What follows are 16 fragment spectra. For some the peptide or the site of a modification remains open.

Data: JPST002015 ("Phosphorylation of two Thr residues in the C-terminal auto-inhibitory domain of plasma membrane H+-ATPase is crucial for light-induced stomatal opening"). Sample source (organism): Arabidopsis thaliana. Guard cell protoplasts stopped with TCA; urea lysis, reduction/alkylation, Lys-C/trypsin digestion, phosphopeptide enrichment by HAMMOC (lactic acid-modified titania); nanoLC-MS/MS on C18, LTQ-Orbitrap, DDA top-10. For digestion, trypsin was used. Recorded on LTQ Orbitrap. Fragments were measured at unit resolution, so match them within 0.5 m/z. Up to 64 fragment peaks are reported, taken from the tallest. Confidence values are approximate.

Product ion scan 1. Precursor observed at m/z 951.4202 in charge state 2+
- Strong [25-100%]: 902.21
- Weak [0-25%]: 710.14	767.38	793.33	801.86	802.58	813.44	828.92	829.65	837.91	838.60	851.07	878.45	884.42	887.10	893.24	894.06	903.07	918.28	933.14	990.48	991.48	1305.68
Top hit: not identified
Precursor neutral mass: 1900.826 Da

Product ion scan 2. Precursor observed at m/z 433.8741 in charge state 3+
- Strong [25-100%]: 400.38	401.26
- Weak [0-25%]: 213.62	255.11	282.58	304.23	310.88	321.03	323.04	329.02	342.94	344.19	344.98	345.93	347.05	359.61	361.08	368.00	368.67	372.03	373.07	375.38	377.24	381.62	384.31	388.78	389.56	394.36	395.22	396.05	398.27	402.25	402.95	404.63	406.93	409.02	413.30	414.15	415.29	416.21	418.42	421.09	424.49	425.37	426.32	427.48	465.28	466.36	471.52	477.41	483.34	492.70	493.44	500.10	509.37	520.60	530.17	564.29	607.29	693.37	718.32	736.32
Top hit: HVDIVET[+79.9663]PPGR
Assignment confidence: strong
PTMs: phosphorylation on T7
Formula: C53H87N16O20P
Mass error: -1.2 ppm
Matched intensity: 18%
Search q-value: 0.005
Precursor neutral mass: 1298.600 Da
Matched peaks:
ion	m/z
y5++	304.23
y6++	368.67
b7-H3PO4++	388.78
y7++	418.42
y4	426.32
y4 M+1	427.48
b4	465.28
b4 M+1	466.36
y5-H3PO4	509.37
b5	564.29
y5	607.29
b6	693.37
y6	736.32

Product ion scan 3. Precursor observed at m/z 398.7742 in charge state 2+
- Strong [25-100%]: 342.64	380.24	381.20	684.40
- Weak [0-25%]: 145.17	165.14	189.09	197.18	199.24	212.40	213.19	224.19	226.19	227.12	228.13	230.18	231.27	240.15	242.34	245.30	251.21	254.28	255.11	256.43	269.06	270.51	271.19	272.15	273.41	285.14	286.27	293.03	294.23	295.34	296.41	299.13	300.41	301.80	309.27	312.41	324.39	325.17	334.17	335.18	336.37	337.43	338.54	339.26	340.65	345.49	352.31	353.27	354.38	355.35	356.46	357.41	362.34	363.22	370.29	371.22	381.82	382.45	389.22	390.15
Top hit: no peptide assigned
Precursor neutral mass: 795.534 Da

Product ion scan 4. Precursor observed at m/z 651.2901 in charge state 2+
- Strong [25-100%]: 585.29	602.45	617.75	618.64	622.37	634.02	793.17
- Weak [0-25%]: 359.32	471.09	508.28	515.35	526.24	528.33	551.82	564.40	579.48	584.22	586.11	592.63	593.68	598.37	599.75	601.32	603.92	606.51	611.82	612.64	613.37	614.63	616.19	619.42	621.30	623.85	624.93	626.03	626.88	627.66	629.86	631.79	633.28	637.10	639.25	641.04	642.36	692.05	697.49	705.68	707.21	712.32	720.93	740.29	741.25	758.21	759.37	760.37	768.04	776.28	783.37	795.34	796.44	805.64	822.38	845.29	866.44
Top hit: SSSSSAGVLS[+79.9663]PSR
Assignment confidence: strong
PTMs: phosphorylation on S10
Formula: C48H85N16O24P
Mass error: -0.3 ppm
Matched intensity: 22%
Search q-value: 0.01
Precursor neutral mass: 1300.566 Da
Matched peaks:
ion	m/z
y3	359.32
y4-H2O	508.28
y4	526.24
y11++ or b7	564.40
prec-H3PO4++	602.45
y5-H2O	621.30
y5	639.25
prec-H2O++	642.36
y7-H3PO4	697.49
b9	776.28
y7	795.34
y7 M+1	796.44
b10-H3PO4	845.29
y8	866.44

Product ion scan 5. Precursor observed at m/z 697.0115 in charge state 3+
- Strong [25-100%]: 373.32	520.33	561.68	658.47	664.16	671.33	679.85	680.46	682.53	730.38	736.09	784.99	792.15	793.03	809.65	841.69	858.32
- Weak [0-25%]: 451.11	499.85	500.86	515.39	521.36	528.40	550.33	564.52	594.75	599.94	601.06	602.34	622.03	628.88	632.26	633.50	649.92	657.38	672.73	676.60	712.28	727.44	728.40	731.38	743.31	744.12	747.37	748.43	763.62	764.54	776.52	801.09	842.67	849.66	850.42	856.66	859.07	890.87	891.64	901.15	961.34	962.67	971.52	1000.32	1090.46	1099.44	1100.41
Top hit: not identified
Precursor neutral mass: 2088.013 Da

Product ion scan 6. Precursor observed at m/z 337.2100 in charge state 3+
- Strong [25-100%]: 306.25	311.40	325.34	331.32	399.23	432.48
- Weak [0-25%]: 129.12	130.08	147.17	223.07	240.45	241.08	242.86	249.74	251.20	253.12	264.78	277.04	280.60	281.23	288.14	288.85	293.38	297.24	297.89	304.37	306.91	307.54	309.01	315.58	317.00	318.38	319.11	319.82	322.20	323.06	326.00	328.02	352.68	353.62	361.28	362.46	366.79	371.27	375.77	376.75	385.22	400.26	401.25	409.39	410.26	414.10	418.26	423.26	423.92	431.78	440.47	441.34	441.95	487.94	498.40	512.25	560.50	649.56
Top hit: LRELHTLK
Assignment confidence: moderate
Precursor neutral mass: 1008.608 Da
Matched peaks:
ion	m/z
y1-H2O	129.12
y1	147.17
y4++	249.74
y5-H2O++	297.24
y5++	306.25
b5++	325.34
prec-H2O+++	331.32
y3	361.28
y3 M+1	362.46
b6++	375.77
b3	399.23
b3 M+1	400.26
b7-H2O++	423.26
b7++	432.48
y4	498.40
b4	512.25

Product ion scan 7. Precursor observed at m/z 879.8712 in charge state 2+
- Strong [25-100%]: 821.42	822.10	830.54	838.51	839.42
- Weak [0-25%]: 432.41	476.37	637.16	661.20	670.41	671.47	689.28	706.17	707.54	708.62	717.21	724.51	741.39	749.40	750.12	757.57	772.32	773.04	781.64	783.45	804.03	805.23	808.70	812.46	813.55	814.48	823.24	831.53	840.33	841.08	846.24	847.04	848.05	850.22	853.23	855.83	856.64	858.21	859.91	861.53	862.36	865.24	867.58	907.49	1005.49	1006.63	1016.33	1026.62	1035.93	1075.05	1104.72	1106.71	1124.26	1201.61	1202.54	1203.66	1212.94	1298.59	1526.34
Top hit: no confident match
Precursor neutral mass: 1757.728 Da

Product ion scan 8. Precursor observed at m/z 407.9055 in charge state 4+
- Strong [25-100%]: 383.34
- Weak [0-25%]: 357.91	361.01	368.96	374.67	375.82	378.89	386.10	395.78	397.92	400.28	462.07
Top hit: none found
Precursor neutral mass: 1627.593 Da

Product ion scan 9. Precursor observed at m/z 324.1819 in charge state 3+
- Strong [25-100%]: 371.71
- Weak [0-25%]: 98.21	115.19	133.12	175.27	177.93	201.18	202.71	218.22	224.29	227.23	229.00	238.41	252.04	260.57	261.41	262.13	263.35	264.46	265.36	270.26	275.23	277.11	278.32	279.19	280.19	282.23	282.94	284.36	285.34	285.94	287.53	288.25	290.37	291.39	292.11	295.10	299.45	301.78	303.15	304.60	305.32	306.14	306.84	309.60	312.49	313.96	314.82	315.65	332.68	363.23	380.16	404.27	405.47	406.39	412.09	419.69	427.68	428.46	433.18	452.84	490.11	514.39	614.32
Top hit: DLKPLNDR
Assignment confidence: strong
PTMs: none
Formula: C41H71N13O14
Mass error: -0.5 ppm
Matched intensity: 47%
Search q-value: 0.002
Taxon: Arabidopsis thaliana
Precursor neutral mass: 969.524 Da
Matched peaks:
ion	m/z
a2	201.18
b2	229.00
b5++	284.36
y2	290.37
y6++	371.71
y3	404.27
y7++	428.46
y5	614.32

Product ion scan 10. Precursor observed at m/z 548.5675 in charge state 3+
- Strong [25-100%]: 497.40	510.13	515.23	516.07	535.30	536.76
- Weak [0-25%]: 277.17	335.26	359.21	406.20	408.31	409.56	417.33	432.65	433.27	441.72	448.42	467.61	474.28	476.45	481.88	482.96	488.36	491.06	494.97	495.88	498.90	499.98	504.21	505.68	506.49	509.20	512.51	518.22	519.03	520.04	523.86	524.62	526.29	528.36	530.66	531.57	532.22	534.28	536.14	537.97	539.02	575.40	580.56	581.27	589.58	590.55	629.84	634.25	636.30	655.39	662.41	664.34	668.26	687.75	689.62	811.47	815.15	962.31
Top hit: EHKVS[+79.9663]GDFESIC[+57.0215]R
Assignment confidence: strong
PTMs: phosphorylation on S5 and carbamidomethylation on C12
Formula: C65H103N20O26PS
Mass error: -0.2 ppm
Matched intensity: 16%
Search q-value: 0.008
Precursor neutral mass: 1642.681 Da
Matched peaks:
ion	m/z
y2	335.26
b7-H2O++	408.31
b8-H3PO4++	441.72
y3	448.42
y12-H2O+++ or y12-NH3+++	499.98
b9-H3PO4++	506.49
y4	535.30
y4 M+1	536.14
y5	664.34
y6	811.47

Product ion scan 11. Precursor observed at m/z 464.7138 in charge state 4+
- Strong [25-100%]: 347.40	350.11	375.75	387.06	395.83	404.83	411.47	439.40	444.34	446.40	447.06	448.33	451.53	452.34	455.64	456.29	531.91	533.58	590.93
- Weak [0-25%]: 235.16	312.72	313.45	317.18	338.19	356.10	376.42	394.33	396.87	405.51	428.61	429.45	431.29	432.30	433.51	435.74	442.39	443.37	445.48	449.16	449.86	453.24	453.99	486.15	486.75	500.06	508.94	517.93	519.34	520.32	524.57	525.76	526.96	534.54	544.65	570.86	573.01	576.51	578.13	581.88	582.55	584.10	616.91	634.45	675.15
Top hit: unknown
Precursor neutral mass: 1854.826 Da

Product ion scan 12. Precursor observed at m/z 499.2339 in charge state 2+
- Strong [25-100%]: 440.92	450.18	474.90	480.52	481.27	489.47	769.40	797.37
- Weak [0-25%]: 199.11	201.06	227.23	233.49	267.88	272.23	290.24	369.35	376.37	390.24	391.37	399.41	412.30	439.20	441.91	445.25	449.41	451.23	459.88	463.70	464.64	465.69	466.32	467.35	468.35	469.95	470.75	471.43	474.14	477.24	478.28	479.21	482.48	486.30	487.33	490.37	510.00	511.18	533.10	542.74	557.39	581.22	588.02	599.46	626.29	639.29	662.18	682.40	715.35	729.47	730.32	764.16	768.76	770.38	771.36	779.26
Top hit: no peptide assigned
Precursor neutral mass: 996.453 Da

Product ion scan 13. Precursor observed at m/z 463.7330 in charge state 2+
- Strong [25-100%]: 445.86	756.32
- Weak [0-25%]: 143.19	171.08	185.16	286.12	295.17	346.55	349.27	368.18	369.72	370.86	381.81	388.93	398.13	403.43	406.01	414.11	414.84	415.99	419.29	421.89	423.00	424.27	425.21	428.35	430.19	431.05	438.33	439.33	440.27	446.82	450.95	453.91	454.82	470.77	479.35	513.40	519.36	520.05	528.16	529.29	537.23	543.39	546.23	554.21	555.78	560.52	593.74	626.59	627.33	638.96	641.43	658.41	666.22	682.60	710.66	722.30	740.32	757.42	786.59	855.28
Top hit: AVDIS[+79.9663]TIK
Assignment confidence: weak
Runners-up: AVDIST[+79.9663]IK, weak
Precursor neutral mass: 925.451 Da
Matched peaks for the leading candidate:
ion	m/z
a2	143.19
b2	171.08
b3	286.12
prec-H3PO4++	414.84
y4-H3PO4	430.19
prec-H2O++	454.82
y4	528.16
y4 M+1	529.29
y5-H3PO4	543.39
y5	641.43
y6-H3PO4	658.41
y6	756.32
y7	855.28

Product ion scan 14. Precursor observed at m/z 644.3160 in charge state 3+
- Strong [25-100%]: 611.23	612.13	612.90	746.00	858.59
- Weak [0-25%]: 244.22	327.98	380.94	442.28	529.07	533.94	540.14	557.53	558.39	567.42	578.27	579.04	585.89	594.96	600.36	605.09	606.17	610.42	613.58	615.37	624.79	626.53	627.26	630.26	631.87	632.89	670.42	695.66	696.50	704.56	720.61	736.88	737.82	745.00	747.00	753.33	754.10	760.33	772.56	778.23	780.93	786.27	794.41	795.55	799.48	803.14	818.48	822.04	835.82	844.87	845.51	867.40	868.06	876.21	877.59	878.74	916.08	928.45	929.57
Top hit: not identified
Precursor neutral mass: 1929.926 Da

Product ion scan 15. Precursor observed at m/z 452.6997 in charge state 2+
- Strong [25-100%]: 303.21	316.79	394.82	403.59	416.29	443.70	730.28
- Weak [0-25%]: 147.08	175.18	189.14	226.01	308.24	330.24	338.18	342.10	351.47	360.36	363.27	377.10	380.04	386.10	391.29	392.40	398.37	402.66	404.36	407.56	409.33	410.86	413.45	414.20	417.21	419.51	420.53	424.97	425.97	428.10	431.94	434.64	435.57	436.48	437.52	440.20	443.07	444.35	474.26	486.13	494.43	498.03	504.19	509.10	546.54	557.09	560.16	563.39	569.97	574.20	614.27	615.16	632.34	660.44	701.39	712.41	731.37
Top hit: SSS[+79.9663]FLQR
Assignment confidence: strong
PTMs: phosphorylation on S3
Formula: C35H58N11O15P
Mass error: -0.3 ppm
Matched intensity: 59%
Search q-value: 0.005
Precursor neutral mass: 903.385 Da
Matched peaks:
ion	m/z
a2	147.08
y1 or b2	175.18
y2	303.21
y5-H3PO4++	316.79
b3	342.10
b4-H3PO4	391.29
prec-H3PO4++	403.59
y6++	409.33
y3	416.29
y3 M+1	417.21
prec-H2O++	443.70
b5-H3PO4	504.19
y4	563.39
b6-H3PO4 or y5-H3PO4	632.34
y5 or b6	730.28

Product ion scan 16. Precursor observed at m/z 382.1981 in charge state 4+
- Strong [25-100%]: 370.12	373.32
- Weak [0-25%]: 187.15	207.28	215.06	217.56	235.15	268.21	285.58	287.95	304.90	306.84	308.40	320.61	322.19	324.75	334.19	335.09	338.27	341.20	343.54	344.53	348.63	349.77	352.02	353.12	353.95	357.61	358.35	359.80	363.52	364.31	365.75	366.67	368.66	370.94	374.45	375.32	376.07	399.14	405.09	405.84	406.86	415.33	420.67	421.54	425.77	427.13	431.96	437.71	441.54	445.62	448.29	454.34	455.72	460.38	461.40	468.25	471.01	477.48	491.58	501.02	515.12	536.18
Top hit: no confident match
Precursor neutral mass: 1524.763 Da